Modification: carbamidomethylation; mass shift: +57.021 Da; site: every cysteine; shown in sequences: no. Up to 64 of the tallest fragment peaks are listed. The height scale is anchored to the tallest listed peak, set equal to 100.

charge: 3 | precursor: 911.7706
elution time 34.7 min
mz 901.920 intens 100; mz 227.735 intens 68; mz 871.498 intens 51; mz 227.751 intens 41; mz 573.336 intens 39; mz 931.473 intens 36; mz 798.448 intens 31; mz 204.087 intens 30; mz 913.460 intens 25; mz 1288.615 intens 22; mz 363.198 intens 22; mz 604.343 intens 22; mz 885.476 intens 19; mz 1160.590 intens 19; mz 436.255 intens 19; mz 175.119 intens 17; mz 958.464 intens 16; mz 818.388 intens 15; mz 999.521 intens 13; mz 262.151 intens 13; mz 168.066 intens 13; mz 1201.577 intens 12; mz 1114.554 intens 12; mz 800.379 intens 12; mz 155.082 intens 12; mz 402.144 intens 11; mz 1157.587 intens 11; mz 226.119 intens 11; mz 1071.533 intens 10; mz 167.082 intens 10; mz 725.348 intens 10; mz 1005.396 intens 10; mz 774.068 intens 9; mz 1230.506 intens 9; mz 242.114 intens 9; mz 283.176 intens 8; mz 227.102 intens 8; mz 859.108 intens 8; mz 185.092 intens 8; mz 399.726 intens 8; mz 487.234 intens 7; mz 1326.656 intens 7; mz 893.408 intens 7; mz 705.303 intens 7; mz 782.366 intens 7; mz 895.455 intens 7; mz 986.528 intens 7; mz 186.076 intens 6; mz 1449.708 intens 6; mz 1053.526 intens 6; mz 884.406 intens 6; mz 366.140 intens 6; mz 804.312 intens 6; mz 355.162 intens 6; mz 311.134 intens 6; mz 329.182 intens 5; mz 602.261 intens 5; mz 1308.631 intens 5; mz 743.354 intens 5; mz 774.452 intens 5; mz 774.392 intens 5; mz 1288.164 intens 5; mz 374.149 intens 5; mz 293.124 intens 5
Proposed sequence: QTSSSVDIIPGSCISSN[Deamidated]NSPQPLTSR (98%)
PTMs: deamidation on N17
Calculated mass: 2732.2923 Da
Mass error: -0.9 ppm
Matched intensity: 53%
Bond coverage: 13 of 25
Order not shown by the fragments: Q1-D7, P10-I14, P20-Q21, P22-L23
Annotation:
155.082,PG internal
167.082,SP-H2O internal
175.119,y1
185.092,SP internal
226.119,PQ internal
242.114,PGS internal
262.151,y2
363.198,y3
399.726,y7++
402.144,PGSC internal
436.255,PQPL internal
573.336,y5
602.261,PGSCIS internal
705.303,b7
798.448,y7
800.379,b8-H2O
818.388,b8
885.476,y8
893.408,y17-NH3++
901.920,y17++
913.460,b9-H2O
931.473,b9
958.464,y18++
999.521,y9
1114.554,y10
1201.577,y11
1288.615,y12

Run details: Proteins were digested with trypsin. MS/MS fragmentation: HCD.